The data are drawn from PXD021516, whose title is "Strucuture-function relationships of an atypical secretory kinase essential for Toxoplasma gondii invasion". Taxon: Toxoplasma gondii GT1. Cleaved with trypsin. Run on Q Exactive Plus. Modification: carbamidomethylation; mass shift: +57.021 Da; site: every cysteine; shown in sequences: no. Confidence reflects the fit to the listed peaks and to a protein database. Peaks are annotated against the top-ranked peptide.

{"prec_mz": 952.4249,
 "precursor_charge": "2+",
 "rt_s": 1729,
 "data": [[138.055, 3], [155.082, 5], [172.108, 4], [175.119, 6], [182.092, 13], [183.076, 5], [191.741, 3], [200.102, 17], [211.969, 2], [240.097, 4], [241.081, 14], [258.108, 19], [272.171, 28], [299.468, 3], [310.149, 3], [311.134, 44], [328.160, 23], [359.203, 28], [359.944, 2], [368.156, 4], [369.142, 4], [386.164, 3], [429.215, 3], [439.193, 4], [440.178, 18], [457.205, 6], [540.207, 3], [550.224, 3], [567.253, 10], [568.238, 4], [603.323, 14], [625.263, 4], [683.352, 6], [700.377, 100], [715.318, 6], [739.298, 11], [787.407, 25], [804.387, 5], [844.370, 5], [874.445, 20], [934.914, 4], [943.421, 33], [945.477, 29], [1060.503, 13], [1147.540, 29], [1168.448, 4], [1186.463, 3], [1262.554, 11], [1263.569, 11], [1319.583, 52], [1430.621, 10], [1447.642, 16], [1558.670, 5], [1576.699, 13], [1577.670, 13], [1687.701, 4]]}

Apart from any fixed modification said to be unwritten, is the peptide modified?
No, none.

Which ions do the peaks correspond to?
172.11 is a2 | 175.12 is y1 | 182.09 is b2-H2O | 183.08 is b2-NH3 | 200.10 is b2 | 240.10 is internal QE-H2O | 258.11 is internal QE | 272.17 is y2 | 310.15 is b3-H2O | 311.13 is b3-NH3 | 328.16 is b3 | 359.20 is y3 | 368.16 is internal QEQ-H2O | 386.16 is internal QEQ | 429.22 is internal SPPF | 439.19 is b4-H2O | 440.18 is b4-NH3 | 457.21 is b4 | 567.25 is b5-H2O | 568.24 is b5-NH3 | 603.32 is y5 | 683.35 is y6-NH3 | 700.38 is y6 | 715.32 is y14-H2O 2+ | 739.30 is b7-H2O | 787.41 is y7 | 874.45 is y8 | 943.42 is precursor-H2O 2+ | 945.48 is y9 | 1060.50 is y10 | 1147.54 is y11 | 1186.46 is b12-H2O | 1262.55 is y12 | 1319.58 is y13 | 1430.62 is y14-NH3 | 1447.64 is y14 | 1558.67 is y15-H2O | 1687.70 is y16-NH3

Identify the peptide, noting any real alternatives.
QAQEQGDSDASSPPFSPR [99%]

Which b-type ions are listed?
b2, b3 and b4.

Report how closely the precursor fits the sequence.
Since the calculated m/z is 952.4245, the error works out to +0.4 ppm.